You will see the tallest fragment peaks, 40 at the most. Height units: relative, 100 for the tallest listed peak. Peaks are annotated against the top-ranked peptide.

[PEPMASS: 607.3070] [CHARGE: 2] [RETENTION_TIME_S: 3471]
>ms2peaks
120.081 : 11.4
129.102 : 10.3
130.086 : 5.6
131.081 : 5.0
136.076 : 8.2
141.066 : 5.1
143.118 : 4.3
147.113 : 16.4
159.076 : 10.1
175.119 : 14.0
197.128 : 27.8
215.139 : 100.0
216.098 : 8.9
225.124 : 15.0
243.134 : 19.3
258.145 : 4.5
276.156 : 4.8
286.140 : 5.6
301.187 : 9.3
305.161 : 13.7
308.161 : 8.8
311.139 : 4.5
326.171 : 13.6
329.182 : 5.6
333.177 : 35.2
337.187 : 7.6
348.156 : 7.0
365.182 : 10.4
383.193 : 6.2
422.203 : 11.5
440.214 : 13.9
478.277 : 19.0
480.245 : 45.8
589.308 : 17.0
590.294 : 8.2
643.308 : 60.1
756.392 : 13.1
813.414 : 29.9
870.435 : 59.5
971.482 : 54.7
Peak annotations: 147.11 (y1+), 276.16 (y2+), 333.18 (y3+), 480.25 (y4+), 643.31 (y5+), 756.39 (y6+), 813.41 (y7+), 870.44 (y8+), 971.48 (y9+), 243.13 (b2+), 129.10 (y1-H2O+), 130.09 (y1-NH3+), 258.15 (y2-H2O+), 225.12 (b2-H2O+), 326.17 (b3-H2O+), 383.19 (b4-H2O+), 440.21 (b5-H2O+), 215.14 (a2+), 131.08 (TG-CO internal), 141.07 (TG-H2O internal), 159.08 (TG internal), 216.10 (TGG internal), 311.14 (YF internal), 329.18 (LTGG internal), 120.08 (imm. F), 136.08 (imm. Y)
Call: ELTGGIYFGEK 0.99
Calculated monoisotopic mass: 1212.6027 Da
Share of listed intensity explained: 78%
Measured neutral mass: 1212.599 Da

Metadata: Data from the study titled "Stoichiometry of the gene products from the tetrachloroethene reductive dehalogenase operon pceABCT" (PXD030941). The sample comes from Dehalobacter restrictus. Sonication lysis, ultracentrifugation into soluble and membrane fractions, RapiGest, reduction/alkylation, Trypsin/LysC digestion, C18 stage tip; nanoLC C18 150 min gradient on Orbitrap Exploris 480, DDA top10 HCD. The protease used was trypsin. How were the spectra acquired? On Orbitrap Exploris 480, using HCD.